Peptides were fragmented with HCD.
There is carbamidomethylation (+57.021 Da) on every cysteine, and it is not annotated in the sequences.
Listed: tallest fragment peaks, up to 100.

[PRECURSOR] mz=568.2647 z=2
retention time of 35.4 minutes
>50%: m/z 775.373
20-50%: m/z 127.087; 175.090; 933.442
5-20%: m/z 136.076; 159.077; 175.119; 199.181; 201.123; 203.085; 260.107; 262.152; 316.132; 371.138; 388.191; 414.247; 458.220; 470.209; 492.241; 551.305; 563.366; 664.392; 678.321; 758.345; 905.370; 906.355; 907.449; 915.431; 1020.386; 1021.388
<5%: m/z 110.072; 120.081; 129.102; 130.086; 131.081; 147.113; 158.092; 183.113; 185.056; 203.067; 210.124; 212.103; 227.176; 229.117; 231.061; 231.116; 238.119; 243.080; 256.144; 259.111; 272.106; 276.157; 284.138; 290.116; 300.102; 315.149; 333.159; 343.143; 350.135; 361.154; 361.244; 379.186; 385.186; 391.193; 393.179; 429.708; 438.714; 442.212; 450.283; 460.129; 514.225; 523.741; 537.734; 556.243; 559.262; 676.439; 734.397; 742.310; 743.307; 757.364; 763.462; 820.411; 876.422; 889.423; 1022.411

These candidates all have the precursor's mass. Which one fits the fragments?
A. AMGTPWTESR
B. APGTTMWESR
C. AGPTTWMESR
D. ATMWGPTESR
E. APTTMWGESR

The answer is AMGTPWTESR, option A. Matched b and y ions stand at 13 for A, 4 for B, 3 for C, 4 for D and 3 for E.

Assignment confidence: very high, 99%
Ions assigned:
  775.373 y6+
  933.442 y8+
  175.090 a2+
  203.085 b2+
  388.191 y6++
  492.241 y4+
  678.321 y5+
  262.152 y2+
  915.431 y8-H2O+
  458.220 y8-H2O++
  260.107 b3+
  175.119 y1+
  159.077 internal-GT
  758.345 y6-NH3+
  361.154 b4+
  429.708 y7-H2O++
  284.138 internal-PW
  343.143 b4-H2O+
  876.422 y7+
  559.262 parent-H2O++
  379.186 y6-H2O++
  333.159 a4+
  256.144 internal-PW-CO
  131.081 internal-GT-CO
  272.106 internal-MGT-H2O
  290.116 internal-MGT
  523.741 y9-H2O++
  391.193 y3+
  385.186 internal-TPW
  757.364 y6-H2O+
  438.714 y7++
  158.092 y1-NH3+